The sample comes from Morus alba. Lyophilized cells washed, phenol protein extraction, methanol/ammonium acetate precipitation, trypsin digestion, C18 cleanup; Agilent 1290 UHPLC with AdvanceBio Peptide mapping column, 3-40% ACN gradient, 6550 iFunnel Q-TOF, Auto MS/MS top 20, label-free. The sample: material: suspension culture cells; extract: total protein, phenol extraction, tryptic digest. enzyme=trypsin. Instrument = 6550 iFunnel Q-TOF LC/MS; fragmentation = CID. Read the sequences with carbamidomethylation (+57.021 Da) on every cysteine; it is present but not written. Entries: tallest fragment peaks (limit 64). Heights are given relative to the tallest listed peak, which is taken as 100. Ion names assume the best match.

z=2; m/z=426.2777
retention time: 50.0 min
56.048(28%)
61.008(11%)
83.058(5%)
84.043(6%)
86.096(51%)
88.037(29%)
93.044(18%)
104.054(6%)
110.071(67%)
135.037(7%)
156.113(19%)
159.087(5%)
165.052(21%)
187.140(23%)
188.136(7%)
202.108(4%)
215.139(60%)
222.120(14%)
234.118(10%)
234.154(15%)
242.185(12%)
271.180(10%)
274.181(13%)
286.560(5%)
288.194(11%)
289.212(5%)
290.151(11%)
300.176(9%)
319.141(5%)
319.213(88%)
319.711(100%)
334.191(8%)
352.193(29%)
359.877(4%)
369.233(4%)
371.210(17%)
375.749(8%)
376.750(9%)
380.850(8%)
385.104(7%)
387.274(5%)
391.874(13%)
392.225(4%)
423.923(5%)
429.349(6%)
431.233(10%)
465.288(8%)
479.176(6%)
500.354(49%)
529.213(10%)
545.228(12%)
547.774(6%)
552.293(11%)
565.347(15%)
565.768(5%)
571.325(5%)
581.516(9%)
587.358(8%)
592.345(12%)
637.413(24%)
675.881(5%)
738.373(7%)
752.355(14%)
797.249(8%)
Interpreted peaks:
- y(3) +LVR, 387.27
- y(4) +I, 500.35
- y(5) +H, 637.41
- y(5)++, 319.21
- y(6)++ +L, 375.75
- b(2) +TL, 215.14
- b(3) +H, 352.19
- b(4) +I, 465.29
- b(3)-H2O, 334.19
- Imm-L/I, 86.10
- Imm-H, 110.07
Putative IDs:
1) TLHILVR: 80%
2) something else: 20%
Observed mass: 850.541 Da